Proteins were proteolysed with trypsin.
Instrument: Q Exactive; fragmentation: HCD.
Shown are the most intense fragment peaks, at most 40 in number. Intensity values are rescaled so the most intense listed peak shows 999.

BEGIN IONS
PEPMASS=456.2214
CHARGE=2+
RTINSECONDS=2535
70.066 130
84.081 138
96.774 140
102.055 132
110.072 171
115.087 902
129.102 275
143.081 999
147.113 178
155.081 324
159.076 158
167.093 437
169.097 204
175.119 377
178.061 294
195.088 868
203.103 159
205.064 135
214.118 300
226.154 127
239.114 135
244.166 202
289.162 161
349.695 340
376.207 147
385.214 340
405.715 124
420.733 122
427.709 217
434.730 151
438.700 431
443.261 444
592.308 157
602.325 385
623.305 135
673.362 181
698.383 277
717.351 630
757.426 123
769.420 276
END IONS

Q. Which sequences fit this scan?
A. GHN[+0.9840]GLQER, very strong

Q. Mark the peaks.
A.
  195.09 b2
  717.35 y6
  167.09 a2
  602.33 y5
  175.12 y1
  427.71 y7^2
  110.07 immonium H
  102.06 immonium E

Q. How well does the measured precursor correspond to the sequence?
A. The deviation from the calculated m/z of 456.2201 is +2.8 ppm.